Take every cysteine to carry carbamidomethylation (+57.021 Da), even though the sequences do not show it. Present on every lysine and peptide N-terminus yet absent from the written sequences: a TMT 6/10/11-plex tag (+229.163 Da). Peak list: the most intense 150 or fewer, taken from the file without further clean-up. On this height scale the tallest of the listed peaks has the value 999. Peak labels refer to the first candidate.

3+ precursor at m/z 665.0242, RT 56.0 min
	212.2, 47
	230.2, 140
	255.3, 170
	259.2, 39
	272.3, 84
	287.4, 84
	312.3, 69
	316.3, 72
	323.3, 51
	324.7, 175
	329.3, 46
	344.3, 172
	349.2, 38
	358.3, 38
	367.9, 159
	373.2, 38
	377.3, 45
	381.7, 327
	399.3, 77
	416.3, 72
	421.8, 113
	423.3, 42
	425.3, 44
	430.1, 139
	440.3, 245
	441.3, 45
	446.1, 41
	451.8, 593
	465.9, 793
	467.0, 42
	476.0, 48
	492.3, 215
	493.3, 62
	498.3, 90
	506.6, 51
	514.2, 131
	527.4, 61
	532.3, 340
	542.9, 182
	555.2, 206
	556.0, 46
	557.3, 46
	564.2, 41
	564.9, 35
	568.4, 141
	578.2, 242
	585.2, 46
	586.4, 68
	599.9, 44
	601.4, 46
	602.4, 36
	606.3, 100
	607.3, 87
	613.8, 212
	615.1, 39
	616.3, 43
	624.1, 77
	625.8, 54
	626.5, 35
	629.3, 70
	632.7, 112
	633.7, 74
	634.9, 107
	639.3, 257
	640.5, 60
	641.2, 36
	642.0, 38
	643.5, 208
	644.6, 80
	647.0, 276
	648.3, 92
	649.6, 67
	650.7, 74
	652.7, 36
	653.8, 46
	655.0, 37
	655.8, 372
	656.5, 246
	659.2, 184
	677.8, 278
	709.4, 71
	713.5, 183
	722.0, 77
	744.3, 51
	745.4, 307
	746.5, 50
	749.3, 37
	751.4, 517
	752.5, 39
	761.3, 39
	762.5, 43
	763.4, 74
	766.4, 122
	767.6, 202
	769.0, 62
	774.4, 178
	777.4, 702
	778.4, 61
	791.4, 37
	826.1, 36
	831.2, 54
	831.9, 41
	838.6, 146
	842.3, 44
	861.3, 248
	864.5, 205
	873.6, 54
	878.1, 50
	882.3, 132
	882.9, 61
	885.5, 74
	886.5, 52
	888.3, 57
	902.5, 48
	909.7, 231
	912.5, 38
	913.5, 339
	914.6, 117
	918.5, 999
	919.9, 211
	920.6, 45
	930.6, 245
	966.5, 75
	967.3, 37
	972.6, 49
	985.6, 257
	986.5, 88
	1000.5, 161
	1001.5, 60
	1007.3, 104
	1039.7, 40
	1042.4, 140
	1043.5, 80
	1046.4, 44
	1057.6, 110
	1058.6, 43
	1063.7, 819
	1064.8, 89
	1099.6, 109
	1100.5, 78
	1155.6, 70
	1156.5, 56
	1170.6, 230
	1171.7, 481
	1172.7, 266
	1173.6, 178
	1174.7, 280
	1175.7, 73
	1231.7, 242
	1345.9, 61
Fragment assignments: 272.3 = y2 +PR, 440.3 = y4 +PA, 568.4 = y5 +Q, 639.3 = y6 +A, 767.6 = y7 +Q, 838.6 = y8 +A, 966.5 = y10 +GA, 1063.7 = y11 +P, 532.3 = y11++, 1231.7 = y13 +PA, 1345.9 = y14 +N, 751.4 = y15++ +R, 377.3 = b1 +F, 492.3 = b2 +D, 324.7 = b3++ +R, 762.5 = b4 +N, 381.7 = b4++, 930.6 = b6 +PA, 465.9 = b6++, 542.9 = b8++ +PG, 1155.6 = b9 +A, 578.2 = b9++, 613.8 = b10++ +A, 677.8 = b11++ +Q, 713.5 = b12++ +A, 777.4 = b13++ +Q, 255.3 = y2-NH3, 745.4 = b4-NH3, 913.5 = b6-NH3, 659.2 = p-H2O+++, 441.3 = y4 13C, 493.3 = b2 13C, 640.5 = y6 13C, 746.5 = b4-NH3 13C, 914.6 = b6-NH3 13C, 967.3 = y10 13C, 1064.8 = y11 13C, 1156.5 = b9 13C
Candidates: {"FDRNPAPGAAQAQPAPR": "99%"}
Modifications: only the fixed ones
Mass error: +0.8 ppm
Intensity explained: 41%
Cleavages seen: 13 of 16
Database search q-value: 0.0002
Measured neutral mass: 1992.051 Da
Order not fixed by the main ion series: P5-A6, P14-A15, P16-R17

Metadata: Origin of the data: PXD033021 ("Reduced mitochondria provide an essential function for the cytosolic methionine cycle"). The specimen is from Paratrimastix pyriformis. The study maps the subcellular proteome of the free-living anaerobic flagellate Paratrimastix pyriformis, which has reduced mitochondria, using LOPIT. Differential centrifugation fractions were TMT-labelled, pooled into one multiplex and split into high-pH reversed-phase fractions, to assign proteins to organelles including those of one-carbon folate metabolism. Experimental condition: material: cells; tmt channels: differential centrifugation subcellular fractions (LOPIT). Digestion of the proteins employed trypsin. The instrument was Orbitrap Fusion, and the fragmentation method was CID. Fragment masses are of low resolution, good to about 0.5 m/z.